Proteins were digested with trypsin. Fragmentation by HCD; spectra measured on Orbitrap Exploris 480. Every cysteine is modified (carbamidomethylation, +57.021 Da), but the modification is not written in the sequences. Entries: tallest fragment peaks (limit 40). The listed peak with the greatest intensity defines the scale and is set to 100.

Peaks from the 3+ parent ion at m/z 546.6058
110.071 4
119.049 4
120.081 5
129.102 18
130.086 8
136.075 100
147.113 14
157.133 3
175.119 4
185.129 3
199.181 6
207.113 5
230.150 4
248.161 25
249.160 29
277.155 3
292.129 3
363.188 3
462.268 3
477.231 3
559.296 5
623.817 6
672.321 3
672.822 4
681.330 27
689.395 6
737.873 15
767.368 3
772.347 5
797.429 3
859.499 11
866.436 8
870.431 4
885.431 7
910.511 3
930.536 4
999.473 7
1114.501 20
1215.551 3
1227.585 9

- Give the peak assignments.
  136.075: immonium Y | 249.160: a_2 | 681.330: y_11++ | 248.161: y_2 | 129.102: y_1-H2O | 737.873: y_12++ | 147.113: y_1 | 130.086: y_1-NH3 | 623.817: y_10++ | 559.296: y_9++ | 230.150: y_2-H2O | 672.822: y_11-NH3++ | 277.155: b_2 | 477.231: y_4 | 363.188: y_3 | 672.321: y_11-H2O++

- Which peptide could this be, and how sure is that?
  YLDELREEINDTK (0.99)
Likely also present: YAGLNLTVSR, charge 2, m/z 547.30; its peaks: 175.119: y_1 | 292.129: b_3 | 462.268: y_4 | 689.395: y_6 | 859.499: y_8 | 930.536: y_9